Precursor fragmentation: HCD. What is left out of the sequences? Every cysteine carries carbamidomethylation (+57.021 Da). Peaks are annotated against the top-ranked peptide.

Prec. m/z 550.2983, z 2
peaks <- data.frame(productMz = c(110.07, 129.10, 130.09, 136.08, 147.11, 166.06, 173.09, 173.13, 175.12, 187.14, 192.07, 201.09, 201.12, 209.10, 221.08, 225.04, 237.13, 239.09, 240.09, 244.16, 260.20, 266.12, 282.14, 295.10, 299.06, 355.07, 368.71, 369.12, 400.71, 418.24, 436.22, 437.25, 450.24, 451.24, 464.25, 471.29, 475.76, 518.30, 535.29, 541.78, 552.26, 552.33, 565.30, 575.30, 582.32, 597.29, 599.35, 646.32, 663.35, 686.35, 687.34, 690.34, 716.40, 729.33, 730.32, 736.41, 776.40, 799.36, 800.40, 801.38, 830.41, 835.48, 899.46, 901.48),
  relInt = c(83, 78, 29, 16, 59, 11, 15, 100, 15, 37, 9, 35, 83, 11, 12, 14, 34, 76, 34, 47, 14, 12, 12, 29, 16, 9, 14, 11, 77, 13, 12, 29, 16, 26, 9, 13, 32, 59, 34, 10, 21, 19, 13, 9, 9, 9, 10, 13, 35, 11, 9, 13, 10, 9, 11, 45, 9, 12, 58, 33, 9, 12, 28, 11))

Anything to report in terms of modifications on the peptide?
Reportable modification: yes; oxidation on M8.

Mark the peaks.
y1: 147.11
y2: 260.20
y4: 464.25
y5: 535.29
y6: 663.35
y7: 800.40
y7++: 400.71
y8: 899.46
y8++: 450.24
b2: 201.12
b4: 437.25
b5: 565.30
y1-H2O: 129.10
y1-NH3: 130.09
y5-CH4SO: 471.29
y6-NH3: 646.32
y7-CH4SO: 736.41
y7-CH4SO++: 368.71
y8-CH4SO: 835.48
y8-CH4SO++: 418.24
b8-CH4SO: 776.40
a2: 173.13
prec-CH4SO++: 518.30
prec-NH3++: 541.78
VH internal: 237.13
HQ internal: 266.12
H immonium: 110.07

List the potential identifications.
SIVHQAGM(+15.99)LK
Match confidence: very high, 99%

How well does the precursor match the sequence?
Calculated m/z: 550.3001; error: -3.2 ppm.

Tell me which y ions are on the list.
y1, y2, y4, y5, y6, y7 and y8.

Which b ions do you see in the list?
b2, b4 and b5.

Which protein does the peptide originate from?
Actin-related protein 2/3 complex subunit 2 (ARPC2, O15144), residues 108 to 117.